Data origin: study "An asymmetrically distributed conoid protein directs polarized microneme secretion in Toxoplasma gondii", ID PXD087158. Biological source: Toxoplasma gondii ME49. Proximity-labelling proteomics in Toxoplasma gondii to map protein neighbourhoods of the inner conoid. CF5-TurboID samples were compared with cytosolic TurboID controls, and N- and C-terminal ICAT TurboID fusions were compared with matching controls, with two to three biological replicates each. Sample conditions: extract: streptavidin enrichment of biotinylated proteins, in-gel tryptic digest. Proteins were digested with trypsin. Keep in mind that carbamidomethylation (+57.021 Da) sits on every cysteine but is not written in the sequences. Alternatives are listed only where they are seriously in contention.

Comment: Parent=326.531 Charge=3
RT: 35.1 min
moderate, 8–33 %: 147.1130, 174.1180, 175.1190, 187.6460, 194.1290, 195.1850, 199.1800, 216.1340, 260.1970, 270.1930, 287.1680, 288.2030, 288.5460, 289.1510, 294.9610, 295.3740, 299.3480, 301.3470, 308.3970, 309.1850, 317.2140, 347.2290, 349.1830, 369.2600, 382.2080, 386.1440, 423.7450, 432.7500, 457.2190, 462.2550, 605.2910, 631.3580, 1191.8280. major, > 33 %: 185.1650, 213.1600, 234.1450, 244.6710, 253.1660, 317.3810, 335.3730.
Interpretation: LRVFDLSK
Chance of being right: 99%
Other contenders: none
Theoretical neutral mass: 976.5706 Da; Matched intensity: 32%; Backbone bonds with an ion: 7 of 7; Stretches of unproven order: none
Labelled peaks:
ion	m/z
y1	147.1130
y3^2	174.1180
y2-18	216.1340
y2	234.1450
b2-17	253.1660
b2	270.1930
y3	347.2290
b3	369.2600
y7-18^2	423.7450
y7^2	432.7500
y4	462.2550
b5	631.3580